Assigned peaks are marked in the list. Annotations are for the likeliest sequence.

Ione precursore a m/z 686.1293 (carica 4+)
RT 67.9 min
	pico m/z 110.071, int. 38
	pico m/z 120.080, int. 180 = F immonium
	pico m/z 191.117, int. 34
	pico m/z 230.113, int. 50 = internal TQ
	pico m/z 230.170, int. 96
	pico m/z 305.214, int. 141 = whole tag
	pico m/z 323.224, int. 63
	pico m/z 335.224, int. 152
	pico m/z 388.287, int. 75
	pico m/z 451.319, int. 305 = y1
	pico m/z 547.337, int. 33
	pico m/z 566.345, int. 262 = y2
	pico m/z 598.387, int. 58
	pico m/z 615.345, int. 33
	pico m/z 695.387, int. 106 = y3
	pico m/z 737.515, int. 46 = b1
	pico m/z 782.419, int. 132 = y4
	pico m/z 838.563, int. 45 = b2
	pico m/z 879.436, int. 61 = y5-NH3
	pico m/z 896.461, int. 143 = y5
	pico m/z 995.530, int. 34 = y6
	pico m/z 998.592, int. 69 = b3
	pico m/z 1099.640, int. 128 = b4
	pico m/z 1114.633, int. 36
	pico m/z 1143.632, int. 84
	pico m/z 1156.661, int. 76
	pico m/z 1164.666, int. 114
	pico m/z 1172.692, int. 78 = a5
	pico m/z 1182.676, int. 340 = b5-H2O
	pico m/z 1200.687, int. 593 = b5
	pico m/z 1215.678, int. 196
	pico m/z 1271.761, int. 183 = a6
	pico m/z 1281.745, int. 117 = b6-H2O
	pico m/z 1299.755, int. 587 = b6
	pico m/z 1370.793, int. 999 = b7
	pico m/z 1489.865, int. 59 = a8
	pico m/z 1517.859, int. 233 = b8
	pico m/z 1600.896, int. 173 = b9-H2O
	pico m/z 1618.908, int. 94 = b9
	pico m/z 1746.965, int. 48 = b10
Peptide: (tmtpro)-K(tmtpro)TC(cam)TTVAFTQVNSEDK(tmtpro), 99%
Mods: a TMTpro tag on the N-terminus, a TMTpro tag on K1, carbamidomethylation on C3 and a TMTpro tag on K16
Chemical formula: C100[13C]21H200N24[15N]6O38S
Intensity explained: 83%
Bonds covered: 15 of 15
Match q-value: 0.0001
Protein: Large ribosomal subunit protein eL8 (Rpl7a, P12970)
Position in protein: 197-212
Protein's organism: Mus musculus
Precursor neutral mass: 2740.488 Da
Order taken from the database: none

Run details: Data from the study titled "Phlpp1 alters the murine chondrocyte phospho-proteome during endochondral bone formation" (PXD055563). Organism: Mus musculus. The protein sample was treated with trypsin for digestion. Measurements were performed with Orbitrap Fusion Lumos as the instrument.